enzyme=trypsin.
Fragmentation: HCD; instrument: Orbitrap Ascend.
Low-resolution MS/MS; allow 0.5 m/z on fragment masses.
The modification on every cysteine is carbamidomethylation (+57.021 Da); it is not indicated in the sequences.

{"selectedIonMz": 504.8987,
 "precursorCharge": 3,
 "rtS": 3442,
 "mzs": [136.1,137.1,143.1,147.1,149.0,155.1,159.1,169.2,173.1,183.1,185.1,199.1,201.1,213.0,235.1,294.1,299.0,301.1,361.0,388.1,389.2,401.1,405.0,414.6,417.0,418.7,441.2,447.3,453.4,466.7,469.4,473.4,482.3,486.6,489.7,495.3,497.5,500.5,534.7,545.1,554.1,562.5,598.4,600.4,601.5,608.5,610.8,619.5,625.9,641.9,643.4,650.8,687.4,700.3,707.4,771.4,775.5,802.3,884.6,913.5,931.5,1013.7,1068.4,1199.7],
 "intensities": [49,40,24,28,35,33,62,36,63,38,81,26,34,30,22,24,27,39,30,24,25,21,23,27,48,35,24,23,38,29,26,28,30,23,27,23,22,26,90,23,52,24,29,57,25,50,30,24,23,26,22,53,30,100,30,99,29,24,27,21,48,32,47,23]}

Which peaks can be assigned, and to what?
155.1 = y1, 159.1 = imm W, 173.1 = a2, 183.1 = b2-H2O, 201.1 = b2, 405.0 = b7-H2O²⁺, 534.7 = y7²⁺, 600.4 = y8²⁺, 687.4 = y4, 700.3 = y10²⁺, 802.3 = y5, 931.5 = y6, 1068.4 = y7

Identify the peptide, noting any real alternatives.
ISIMHEDWCWK[Label:13C(6)15N(2)] (0.99)

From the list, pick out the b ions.
b2.

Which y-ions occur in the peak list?
y1, y4, y5, y6, y7, y8 and y10.

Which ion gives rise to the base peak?
At m/z 700.3: y10²⁺, corresponding to the last 10 residues (SIMHEDWCWK), charge 2+.

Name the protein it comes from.
BOS complex subunit NOMO1 (NOMO1, Q15155), residues 557 to 567; the same sequence is also encoded elsewhere (other genes: 2).